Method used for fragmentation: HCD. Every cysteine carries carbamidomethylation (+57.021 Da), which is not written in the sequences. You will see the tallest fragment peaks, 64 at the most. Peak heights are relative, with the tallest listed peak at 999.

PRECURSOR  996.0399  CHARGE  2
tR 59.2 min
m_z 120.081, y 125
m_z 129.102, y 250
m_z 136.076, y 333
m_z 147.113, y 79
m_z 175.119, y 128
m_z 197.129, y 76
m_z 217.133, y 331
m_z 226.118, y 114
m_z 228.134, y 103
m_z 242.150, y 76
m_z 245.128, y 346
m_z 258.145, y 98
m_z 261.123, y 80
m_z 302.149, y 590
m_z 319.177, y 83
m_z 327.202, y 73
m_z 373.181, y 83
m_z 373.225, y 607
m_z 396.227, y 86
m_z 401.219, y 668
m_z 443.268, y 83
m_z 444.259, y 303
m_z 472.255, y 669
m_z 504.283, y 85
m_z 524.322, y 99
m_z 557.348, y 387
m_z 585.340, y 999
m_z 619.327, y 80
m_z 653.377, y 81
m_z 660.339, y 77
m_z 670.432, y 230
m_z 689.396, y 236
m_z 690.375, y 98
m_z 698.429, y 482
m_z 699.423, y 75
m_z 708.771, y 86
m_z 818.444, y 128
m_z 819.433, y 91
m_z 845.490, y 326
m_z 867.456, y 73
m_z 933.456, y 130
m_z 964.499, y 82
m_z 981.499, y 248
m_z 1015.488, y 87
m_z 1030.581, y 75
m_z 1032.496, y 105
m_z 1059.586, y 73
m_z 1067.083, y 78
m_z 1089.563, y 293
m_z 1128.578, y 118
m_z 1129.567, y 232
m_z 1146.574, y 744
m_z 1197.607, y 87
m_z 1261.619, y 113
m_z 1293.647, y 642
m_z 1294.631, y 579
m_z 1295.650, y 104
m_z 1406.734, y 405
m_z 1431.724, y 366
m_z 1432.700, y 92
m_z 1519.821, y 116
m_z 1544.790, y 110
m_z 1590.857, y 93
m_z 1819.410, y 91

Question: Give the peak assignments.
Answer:
504.283,y4
689.396,y6 +KG
818.444,y7 +E
933.456,y8 +D
1089.563,y10 +GV
1146.574,y11 +G
1293.647,y12 +F
1406.734,y13 +L
1519.821,y14 +L
1590.857,y15 +A
245.128,b2 +PF
302.149,b3 +G
401.219,b4 +V
472.255,b5 +A
585.340,b6 +L
698.429,b7 +L
845.490,b8 +F
1128.578,y11-H2O
1129.567,y11-NH3
217.133,a2
373.225,a4
444.259,a5
557.348,a6
670.432,a7
226.118,internal PQ
228.134,internal GVA
242.150,internal QL
258.145,internal EK
396.227,internal GPQL
120.081,imm(F)

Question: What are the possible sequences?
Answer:
* PFGVALLFGGVDEKGPQLF [confident]

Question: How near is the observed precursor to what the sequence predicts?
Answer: From the calculated m/z, 996.0355, an error of +4.4 ppm follows.